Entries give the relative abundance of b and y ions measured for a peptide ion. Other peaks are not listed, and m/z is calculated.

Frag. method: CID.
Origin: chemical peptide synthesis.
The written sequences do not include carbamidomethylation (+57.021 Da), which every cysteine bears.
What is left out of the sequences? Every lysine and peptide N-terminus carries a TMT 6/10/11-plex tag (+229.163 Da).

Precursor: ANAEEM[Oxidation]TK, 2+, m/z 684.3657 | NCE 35
301.207 31% b1 | 376.276 59% y1 | 377.204 6% y4 2+ | 415.250 63% b2
477.323 47% y2 | 486.287 37% b3 | 534.266 6% y7 2+ | 615.330 100% b4
624.359 37% y3 | 744.373 59% b5 | 753.401 47% y4 | 882.444 18% y5
891.408 26% b6 | 953.481 34% y6 | 992.456 15% b7 | 1067.524 53% y7

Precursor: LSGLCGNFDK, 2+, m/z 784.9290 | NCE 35
343.254 14% b1 | 376.276 68% y1 | 430.286 11% b2 | 487.308 14% b3
491.303 8% y2 | 600.392 18% b4 | 638.371 10% y3 | 752.414 8% y4
760.422 15% b5 | 809.435 20% y5 | 817.444 5% b6 | 931.487 13% b7
969.466 26% y6 | 1078.555 8% b8 | 1082.550 6% y7 | 1139.572 19% y8
1193.582 100% b9 | 1226.604 44% y9

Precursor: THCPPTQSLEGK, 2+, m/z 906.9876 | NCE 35
331.218 5% b1 | 376.276 3% y1 | 433.297 13% y2 | 468.277 12% b2
544.811 2% y8 2+ | 562.340 7% y3 | 593.337 14% y9 2+ | 628.307 38% b3
673.353 2% y10 2+ | 675.424 4% y4 | 725.360 2% b4 | 741.882 7% y11 2+
762.456 10% y5 | 890.514 3% y6 | 923.461 1% b6 | 991.562 4% y7
1051.519 5% b7 | 1088.615 9% y8 | 1185.668 100% y9 | 1251.635 2% b9
1345.698 16% y10 | 1380.678 9% b10 | 1437.699 1% b11 | 1482.757 5% y11

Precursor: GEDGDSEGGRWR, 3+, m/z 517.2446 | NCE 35
175.119 2% y1 | 316.175 23% y5 2+ | 361.198 3% y2 | 416.234 4% b2
424.212 100% y7 2+ | 510.236 6% y9 2+ | 531.261 17% b3 | 567.750 3% y10 2+
588.283 2% b4 | 595.268 3% b10 2+ | 631.342 3% y5 | 632.271 1% y11 2+
688.307 5% b11 2+ | 703.310 35% b5 | 790.342 2% b6 | 919.384 3% b7

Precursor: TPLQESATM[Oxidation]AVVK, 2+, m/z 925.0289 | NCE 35
331.218 2% b1 | 376.276 3% y1 | 475.344 3% y2 | 574.413 1% y3
645.450 1% y4 | 669.413 1% b4 | 759.924 1% y12 2+ | 798.456 2% b5
885.488 2% b6 | 893.533 100% y6 | 1051.602 1% y8 | 1057.573 1% b8
1374.714 1% b11 | 1473.782 2% b12 | 1518.840 3% y12

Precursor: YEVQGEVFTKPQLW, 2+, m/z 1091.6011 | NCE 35
393.234 7% b1 | 522.276 24% b2 | 543.293 13% y4 | 621.345 15% b3
749.403 22% b4 | 806.425 21% b5 | 820.458 78% b10 2+ | 830.967 3% y12 2+
868.985 4% b11 2+ | 900.550 19% y5 | 933.014 68% b12 2+ | 935.467 31% b6
989.556 100% b13 2+ | 1001.598 22% y6 | 1034.536 31% b7 | 1148.667 23% y7
1181.604 19% b8 | 1247.735 18% y8 | 1282.652 13% b9 | 1376.778 4% y9
1433.799 17% y10 | 1561.858 11% y11 | 1639.910 29% b10 | 1660.926 6% y12
1789.969 4% y13